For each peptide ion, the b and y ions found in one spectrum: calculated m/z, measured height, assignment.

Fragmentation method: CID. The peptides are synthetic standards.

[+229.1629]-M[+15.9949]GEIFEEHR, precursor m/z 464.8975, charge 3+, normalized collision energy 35
156.5926, 0.04 y2++
175.1190, 0.09 y1+
221.1139, 0.02 y3++
285.6352, 0.06 y4++
312.1779, 0.18 y2+
359.1694, 0.89 y5++
377.2056, 0.08 b1+
415.7114, 0.25 y6++
434.2271, 0.19 b2+
441.2205, 0.59 y3+
480.2327, 0.01 y7++
508.7434, 0.02 y8++
563.2697, 0.85 b3+
570.2631, 1.00 y4+
609.7867, 0.12 b8++
676.3537, 0.98 b4+
717.3315, 0.63 y5+
823.4221, 0.13 b5+
830.4155, 0.05 y6+
952.4647, 0.03 b6+
1081.5073, 0.02 b7+

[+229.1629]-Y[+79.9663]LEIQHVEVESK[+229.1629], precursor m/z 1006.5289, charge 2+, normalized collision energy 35
376.2757, 0.20 y1+
463.3078, 0.27 y2+
473.1999, 0.13 b1+
528.7980, 0.03 y7++
586.2839, 0.12 b2+
592.3503, 0.28 y3+
596.8019, 0.02 b7++
661.3232, 0.04 b8++
691.4188, 0.28 y4+
710.8574, 0.03 b9++
715.3265, 0.41 b3+
770.4326, 0.05 y11++
775.3787, 0.02 b10++
820.4614, 0.56 y5+
828.4106, 0.37 b4+
919.5298, 0.48 y6+
956.4692, 1.00 b5+
1056.5887, 0.46 y7+
1093.5281, 0.27 b6+
1184.6472, 0.31 y8+
1192.5964, 0.27 b7+
1297.7313, 0.23 y9+
1321.6390, 0.24 b8+
1420.7075, 0.17 b9+
1426.7739, 0.10 y10+
1539.8580, 0.14 y11+
1549.7501, 0.24 b10+
1636.7821, 0.09 b11+

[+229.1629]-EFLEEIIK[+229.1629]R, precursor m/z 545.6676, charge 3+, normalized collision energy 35
175.1190, 0.16 y1+
266.6920, 0.02 y2++
359.2128, 0.21 b1+
506.2812, 0.26 b2+
508.8187, 0.07 y6++
532.3768, 0.12 y2+
565.3608, 0.09 y7++
619.3653, 0.40 b3+
645.4609, 0.07 y3+
730.9419, 1.00 b8++
748.4079, 0.86 b4+
758.5450, 0.02 y4+
877.4504, 0.91 b5+
990.5345, 0.16 b6+
1103.6187, 0.07 b7+

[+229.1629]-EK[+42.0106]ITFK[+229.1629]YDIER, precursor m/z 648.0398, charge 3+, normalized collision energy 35
359.2128, 0.03 b1+
372.2287, 0.01 b4++
417.2456, 0.25 y3+
529.3184, 0.07 b2+
532.2725, 0.01 y4+
600.3347, 0.02 y7++
624.3918, 0.11 b6++
642.4024, 0.02 b3+
695.3359, 0.02 y5+
705.9235, 0.05 b7++
707.4006, 0.03 y9++
743.4501, 0.02 b4+
763.4370, 1.00 b8++
792.4534, 0.08 y10++
819.9790, 0.10 b9++
884.5003, 0.38 b10++
890.5185, 0.01 b5+

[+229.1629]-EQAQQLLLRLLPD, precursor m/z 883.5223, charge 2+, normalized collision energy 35
359.2128, 0.02 b1+
487.2714, 0.03 b2+
558.3085, 0.02 b3+
613.3668, 0.03 y5+
640.3903, 0.01 y11++
655.3931, 0.22 b9++
686.3671, 0.03 b4+
704.4196, 0.03 y12++
711.9351, 0.38 b10++
726.4509, 0.04 y6+
768.4772, 1.00 b11++
814.4257, 0.06 b5+
817.0035, 0.08 b12++
839.5349, 0.06 y7+
927.5097, 0.05 b6+
952.6190, 0.02 y8+
1040.5938, 0.04 b7+
1080.6776, 0.02 y9+
1153.6779, 0.03 b8+
1208.7361, 0.02 y10+
1279.7732, 0.03 y11+
1407.8318, 0.03 y12+
1422.8630, 0.02 b10+
1535.9470, 0.03 b11+

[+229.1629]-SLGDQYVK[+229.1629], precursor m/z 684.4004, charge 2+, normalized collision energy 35
317.2022, 0.09 b1+
376.2757, 0.29 y1+
430.2863, 0.10 b2+
475.3441, 0.12 y2+
487.3078, 0.06 b3+
602.3347, 1.00 b4+
638.4075, 0.17 y3+
730.3933, 0.13 b5+
766.4661, 0.81 y4+
881.4930, 0.08 y5+
893.4566, 0.19 b6+
938.5145, 0.17 y6+
992.5250, 0.20 b7+
1051.5985, 0.17 y7+

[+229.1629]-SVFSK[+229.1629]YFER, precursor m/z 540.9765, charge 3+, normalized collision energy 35
175.1190, 0.11 y1+
317.2022, 0.04 b1+
416.2707, 0.06 b2+
451.2299, 0.01 y3+
486.2792, 0.02 y5++
504.3181, 0.25 b5++
529.7952, 0.03 y6++
563.3391, 0.03 b3+
585.8498, 0.22 b6++
603.3295, 0.04 y7++
614.2933, 0.02 y4+
650.3711, 0.02 b4+
652.8636, 0.09 y8++
659.3840, 0.20 b7++
723.9053, 1.00 b8++

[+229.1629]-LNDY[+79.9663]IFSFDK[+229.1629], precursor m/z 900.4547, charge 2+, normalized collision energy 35
343.2543, 0.12 b1+
376.2757, 0.78 y1+
457.2972, 0.14 b2+
491.3027, 0.13 y2+
572.3242, 1.00 b3+
638.3711, 0.13 y3+
725.4031, 0.28 y4+
815.3538, 0.11 b4+
872.4716, 0.31 y5+
928.4379, 0.16 b5+
985.5556, 0.15 y6+
1075.5062, 0.18 b6+
1162.5383, 0.04 b7+
1228.5852, 0.80 y7+
1309.6067, 0.03 b8+
1343.6122, 0.16 y8+
1424.6337, 1.00 b9+
1457.6552, 0.22 y9+